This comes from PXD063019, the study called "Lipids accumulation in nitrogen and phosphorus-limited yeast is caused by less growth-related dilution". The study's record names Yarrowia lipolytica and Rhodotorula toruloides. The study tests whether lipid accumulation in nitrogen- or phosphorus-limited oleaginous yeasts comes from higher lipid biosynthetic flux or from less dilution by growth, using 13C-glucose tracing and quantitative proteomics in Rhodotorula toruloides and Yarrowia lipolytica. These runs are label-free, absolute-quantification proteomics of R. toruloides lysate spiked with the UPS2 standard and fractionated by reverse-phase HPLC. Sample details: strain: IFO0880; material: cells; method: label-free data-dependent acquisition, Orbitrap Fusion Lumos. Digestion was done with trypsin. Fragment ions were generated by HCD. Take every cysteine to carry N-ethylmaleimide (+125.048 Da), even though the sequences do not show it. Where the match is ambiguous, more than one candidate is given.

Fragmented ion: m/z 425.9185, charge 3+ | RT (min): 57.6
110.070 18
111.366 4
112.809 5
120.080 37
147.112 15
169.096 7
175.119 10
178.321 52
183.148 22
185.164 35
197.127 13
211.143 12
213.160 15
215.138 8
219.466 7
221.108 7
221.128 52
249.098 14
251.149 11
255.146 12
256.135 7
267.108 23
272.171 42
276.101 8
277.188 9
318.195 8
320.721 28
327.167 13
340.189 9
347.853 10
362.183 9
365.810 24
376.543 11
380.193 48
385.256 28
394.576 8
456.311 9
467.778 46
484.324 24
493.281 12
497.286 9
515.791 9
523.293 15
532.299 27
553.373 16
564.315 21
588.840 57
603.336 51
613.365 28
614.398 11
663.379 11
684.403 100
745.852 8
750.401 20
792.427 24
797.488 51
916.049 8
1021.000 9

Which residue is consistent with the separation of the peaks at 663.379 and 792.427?
Here the gap is 129.048, a match for glutamate (E) with its residue mass of 129.043.

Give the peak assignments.
175.119 y1 +R
272.171 y2 +P
385.256 y3 +L
484.324 y4 +V
613.365 y5 +E
684.403 y6 +A
797.488 y7 +I
467.778 y8++ +H
532.299 y9++ +E
588.840 y10++ +L
213.160 b2 +VL
663.379 b6
792.427 b7 +E
255.146 y2-NH3
523.293 y9-H2O++
185.164 a2
183.148 int. LP-CO
211.143 int. LP
249.098 int. EH-H2O
251.149 int. HI
267.108 int. EH
362.183 int. LEH-H2O
380.193 int. LEH
110.070 imm. H

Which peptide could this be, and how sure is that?
VLEHIAEVLPR
Confidence: almost certain, 99%
Could also be: none in contention

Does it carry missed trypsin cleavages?
None.